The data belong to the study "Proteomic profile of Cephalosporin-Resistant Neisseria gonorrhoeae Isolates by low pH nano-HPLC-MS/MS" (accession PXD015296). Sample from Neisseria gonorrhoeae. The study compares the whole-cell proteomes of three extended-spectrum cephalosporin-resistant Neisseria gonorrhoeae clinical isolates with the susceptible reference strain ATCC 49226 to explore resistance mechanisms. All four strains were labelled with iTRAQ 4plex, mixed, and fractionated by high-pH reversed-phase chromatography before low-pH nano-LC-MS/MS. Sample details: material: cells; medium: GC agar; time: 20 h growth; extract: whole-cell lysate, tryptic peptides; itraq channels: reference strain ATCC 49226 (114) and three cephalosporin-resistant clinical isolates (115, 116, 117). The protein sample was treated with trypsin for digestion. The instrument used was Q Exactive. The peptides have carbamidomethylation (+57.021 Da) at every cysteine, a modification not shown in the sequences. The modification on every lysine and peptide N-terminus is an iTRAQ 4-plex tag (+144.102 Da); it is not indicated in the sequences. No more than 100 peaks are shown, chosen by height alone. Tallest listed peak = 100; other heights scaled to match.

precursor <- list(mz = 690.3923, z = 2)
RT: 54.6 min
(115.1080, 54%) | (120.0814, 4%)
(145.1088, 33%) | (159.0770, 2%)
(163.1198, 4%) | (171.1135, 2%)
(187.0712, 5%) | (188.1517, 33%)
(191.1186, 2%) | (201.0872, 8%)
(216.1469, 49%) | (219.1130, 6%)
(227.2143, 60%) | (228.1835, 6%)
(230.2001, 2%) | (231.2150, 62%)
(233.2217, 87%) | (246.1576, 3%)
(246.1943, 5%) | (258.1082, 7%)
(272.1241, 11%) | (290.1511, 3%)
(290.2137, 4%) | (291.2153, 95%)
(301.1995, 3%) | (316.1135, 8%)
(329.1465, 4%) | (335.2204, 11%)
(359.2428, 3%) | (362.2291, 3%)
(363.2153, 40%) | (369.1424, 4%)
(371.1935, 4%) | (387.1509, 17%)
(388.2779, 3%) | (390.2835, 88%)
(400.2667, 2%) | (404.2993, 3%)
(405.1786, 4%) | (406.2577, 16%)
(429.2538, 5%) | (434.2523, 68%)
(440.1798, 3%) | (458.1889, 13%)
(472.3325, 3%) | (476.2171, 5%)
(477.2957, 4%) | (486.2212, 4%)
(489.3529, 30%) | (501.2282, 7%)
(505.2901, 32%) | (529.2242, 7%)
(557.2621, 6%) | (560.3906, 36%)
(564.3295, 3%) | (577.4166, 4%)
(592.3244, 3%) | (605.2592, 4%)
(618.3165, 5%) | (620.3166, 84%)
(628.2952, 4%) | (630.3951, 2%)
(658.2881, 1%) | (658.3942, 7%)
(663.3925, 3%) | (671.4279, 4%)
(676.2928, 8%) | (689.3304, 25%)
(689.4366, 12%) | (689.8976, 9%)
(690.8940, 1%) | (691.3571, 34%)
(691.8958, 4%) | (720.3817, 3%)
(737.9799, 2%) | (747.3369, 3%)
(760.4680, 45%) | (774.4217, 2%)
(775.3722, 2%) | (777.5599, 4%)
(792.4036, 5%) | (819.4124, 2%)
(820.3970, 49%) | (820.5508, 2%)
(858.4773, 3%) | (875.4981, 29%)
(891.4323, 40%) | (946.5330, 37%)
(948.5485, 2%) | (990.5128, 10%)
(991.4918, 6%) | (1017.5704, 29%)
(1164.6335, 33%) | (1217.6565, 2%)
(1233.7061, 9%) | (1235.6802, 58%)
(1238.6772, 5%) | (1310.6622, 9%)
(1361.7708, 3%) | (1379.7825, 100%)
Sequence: AFAADAEAVVK (99%)
Modifications: only the fixed ones; Molecular formula: C57[13C]6H102N14[15N]2O18; Theoretical neutral mass: 1378.7700 Da; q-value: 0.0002; Protein's organism: Neisseria gonorrhoeae; Order not fixed by the main ion series: A6-E7
Annotated peaks:
reporter	115.1080
Imm-F	120.0814
tag ion	145.1088
int(AD-CO)	159.0770
int(AV)	171.1135
int(AD)	187.0712
a1+	188.1517
int(FA-CO)	191.1186
int(AE)	201.0872
b1+	216.1469
int(FA)	219.1130
int(AAD)	258.1082
int(AEA)	272.1241
int(FAA)	290.1511
y1+	291.2153
int(DAE)	316.1135
int(AADA)	329.1465
a2+	335.2204
b2+	363.2153
int(AEAV)	371.1935
int(ADAE)	387.1509
y2+	390.2835
int(FAAD)	405.1786
a3+	406.2577
b3+	434.2523
a4+	477.2957
y3+	489.3529
b4+	505.2901
y4+	560.3906
a5+	592.3244
b5+	620.3166
y5-H2O+	671.4279
y6+	760.4680
a7+	792.4036
b7+	820.3970
y7-NH3+	858.4773
y7+	875.4981
b8+	891.4323
y8+	946.5330
y9+	1017.5704
y10+	1164.6335
precursor+	1379.7825